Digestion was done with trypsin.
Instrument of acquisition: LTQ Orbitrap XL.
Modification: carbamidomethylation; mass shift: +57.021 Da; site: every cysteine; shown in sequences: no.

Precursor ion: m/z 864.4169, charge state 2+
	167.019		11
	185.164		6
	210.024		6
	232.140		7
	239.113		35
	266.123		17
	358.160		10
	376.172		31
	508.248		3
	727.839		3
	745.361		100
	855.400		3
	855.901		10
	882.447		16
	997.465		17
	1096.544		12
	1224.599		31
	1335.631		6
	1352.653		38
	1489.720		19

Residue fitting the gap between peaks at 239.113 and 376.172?
Gap of 137.059 observed, consistent with residue mass 137.059 for histidine (H).

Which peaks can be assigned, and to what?
745.361 y12++, 1352.653 y11, 239.113 b2, 376.172 b3, 1224.599 y10, 1489.720 y12, 997.465 y8, 266.123 int. HQ, 882.447 y7, 1096.544 y9, 358.160 b3-H2O, 855.901 parent-NH3++, 232.140 y2, 1335.631 y11-NH3, 508.248 y4, 855.400 parent-H2O++

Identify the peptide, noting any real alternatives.
THHQQVDFNIFEGR - 99%